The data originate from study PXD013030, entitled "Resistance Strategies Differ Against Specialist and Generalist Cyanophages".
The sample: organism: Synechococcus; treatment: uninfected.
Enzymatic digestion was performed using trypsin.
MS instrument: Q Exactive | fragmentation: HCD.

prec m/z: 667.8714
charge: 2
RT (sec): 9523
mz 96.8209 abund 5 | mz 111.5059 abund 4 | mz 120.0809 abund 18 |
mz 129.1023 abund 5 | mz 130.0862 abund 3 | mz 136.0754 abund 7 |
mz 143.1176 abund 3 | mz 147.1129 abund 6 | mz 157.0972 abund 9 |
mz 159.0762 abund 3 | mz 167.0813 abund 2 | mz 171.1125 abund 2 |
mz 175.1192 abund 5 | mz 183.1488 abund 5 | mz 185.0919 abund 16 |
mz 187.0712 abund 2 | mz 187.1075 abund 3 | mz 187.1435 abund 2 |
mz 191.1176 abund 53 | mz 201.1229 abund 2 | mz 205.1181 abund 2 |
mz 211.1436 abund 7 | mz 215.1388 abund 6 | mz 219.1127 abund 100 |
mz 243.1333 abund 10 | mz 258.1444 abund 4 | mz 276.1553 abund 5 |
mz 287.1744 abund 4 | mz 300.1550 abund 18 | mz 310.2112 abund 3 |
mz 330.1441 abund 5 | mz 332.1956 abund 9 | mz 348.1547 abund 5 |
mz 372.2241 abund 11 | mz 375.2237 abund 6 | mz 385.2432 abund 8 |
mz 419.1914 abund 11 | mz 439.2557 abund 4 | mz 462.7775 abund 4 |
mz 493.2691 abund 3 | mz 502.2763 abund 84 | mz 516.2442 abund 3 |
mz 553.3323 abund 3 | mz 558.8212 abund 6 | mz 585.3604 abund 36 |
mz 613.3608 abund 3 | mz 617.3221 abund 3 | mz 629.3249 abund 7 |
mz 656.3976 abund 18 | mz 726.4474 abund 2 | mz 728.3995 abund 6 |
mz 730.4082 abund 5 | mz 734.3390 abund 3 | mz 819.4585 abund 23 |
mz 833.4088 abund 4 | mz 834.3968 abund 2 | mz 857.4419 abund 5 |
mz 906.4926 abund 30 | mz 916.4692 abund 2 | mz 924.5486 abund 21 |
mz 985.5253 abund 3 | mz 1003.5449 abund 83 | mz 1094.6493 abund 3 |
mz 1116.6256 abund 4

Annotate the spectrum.
147.1129 → y1+ +K
276.1553 → y2+ +E
375.2237 → y3+ +V
585.3604 → y5+ +PI
656.3976 → y6+ +A
819.4585 → y7+ +Y
906.4926 → y8+ +S
1003.5449 → y9+ +P
502.2763 → y9++
1116.6256 → y10+ +L
558.8212 → y10++
219.1127 → b2+ +AF
332.1956 → b3+ +L
129.1023 → y1-H2O+
130.0862 → y1-NH3+
258.1444 → y2-H2O+
493.2691 → y9-H2O++
191.1176 → a2+
157.0972 → int(PS-CO)
167.0813 → int(PS-H2O)
183.1488 → int(LP-CO)
185.0919 → int(PS)
211.1436 → int(LP)
310.2112 → int(PIV)
330.1441 → int(PSY-H2O)
348.1547 → int(PSY)
419.1914 → int(PSYA)
439.2557 → int(PIVE)
516.2442 → int(PSYAP)
629.3249 → int(PSYAPI)
120.0809 → Imm-F
136.0754 → Imm-Y

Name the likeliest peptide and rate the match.
AFLPSYAPIVEK - confident, 99%

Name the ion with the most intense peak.
The signal at m/z 219.1127 corresponds to b2+, namely the first 2 residues (AF), charge 1+.

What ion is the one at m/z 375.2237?
The ion y3+ accounts for m/z 375.2237: the last 3 residues (VEK), charge 1+.